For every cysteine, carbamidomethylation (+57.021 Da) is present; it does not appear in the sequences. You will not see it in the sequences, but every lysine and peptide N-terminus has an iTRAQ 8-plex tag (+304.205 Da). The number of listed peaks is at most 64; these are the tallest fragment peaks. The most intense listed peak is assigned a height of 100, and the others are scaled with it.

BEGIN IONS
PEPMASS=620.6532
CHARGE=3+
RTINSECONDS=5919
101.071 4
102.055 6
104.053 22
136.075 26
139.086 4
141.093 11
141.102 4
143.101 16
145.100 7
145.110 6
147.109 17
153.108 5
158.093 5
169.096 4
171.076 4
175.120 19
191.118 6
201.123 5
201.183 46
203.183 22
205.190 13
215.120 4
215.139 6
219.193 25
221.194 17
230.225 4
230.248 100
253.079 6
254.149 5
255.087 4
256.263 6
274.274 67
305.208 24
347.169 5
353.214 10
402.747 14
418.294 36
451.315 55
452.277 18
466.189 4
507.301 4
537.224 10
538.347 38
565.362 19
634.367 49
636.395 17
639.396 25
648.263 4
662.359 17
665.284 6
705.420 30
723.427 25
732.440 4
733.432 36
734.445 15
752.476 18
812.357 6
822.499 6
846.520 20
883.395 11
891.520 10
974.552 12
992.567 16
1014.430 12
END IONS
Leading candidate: ITDVIMAFQAMCR
Assignment confidence: 99%
Competing matches: -
PTMs: only the fixed ones
Molecular formula: C73[13C]7H134N21[15N]O22S3
Calculated mass: 1858.9410 Da
Backbone bonds with an ion: 10 of 12
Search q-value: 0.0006
Protein match: Myosin-11 (MYH11, P35749)
Protein positions: 786-798
Protein's organism: Homo sapiens
Stretches of unproven order: T2-D3, M11-C12
Peak annotations: y1 175.120, y3 466.189, y4 537.224, y5 665.284, y6 812.357, y7 883.395, y8 1014.430, b1 418.294, b3 634.367, b4 733.432, b5 846.520, y1-NH3 158.093, y5-NH3 648.263, internal AFQ 347.169, imm. Q 101.071, imm. M 104.053

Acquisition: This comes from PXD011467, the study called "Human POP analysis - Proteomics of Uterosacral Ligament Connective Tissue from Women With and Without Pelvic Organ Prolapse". Organism of origin: Homo sapiens. The sample was digested using trypsin. Instrument = Q Exactive.